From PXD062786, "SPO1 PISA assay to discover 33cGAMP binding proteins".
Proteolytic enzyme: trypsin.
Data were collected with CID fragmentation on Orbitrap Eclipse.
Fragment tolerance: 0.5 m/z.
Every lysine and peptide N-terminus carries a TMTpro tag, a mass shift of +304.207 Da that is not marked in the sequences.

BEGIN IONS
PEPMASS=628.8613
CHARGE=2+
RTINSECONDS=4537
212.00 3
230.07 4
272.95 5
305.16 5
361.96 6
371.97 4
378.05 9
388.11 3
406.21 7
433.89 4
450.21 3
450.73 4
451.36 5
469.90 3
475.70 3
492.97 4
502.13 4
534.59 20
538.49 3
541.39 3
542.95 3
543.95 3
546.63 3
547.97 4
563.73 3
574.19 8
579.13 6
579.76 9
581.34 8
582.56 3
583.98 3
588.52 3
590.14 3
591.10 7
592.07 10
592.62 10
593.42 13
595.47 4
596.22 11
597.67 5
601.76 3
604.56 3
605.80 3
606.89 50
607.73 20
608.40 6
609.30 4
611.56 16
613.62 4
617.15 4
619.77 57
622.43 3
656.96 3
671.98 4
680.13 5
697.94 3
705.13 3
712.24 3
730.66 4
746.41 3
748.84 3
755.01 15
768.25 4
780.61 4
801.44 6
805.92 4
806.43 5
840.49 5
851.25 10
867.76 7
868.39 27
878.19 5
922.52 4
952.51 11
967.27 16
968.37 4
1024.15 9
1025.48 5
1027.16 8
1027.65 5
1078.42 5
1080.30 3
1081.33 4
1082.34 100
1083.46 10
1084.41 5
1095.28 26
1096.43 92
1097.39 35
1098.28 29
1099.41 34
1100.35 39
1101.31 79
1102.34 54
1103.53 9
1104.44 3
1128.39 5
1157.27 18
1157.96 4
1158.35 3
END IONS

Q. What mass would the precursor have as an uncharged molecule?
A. The calculation (m/z − 1.00728) × 2 returns 1255.708 Da.

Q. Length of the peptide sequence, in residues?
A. It has 8 residues.

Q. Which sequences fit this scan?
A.
  TSVYLVDR (confident)

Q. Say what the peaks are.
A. y3-NH3 (371.97), a1 (378.05), b2 (492.97), y4 (502.13), b3-H2O (574.19), b3 (592.07), prec-H2O^2 (619.77), b4 (755.01), y7 (851.25), b5 (868.39), b6 (967.27), b6 isotope (968.37), b7 (1082.34), b7 isotope (1083.46)

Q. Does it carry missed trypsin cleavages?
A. Zero.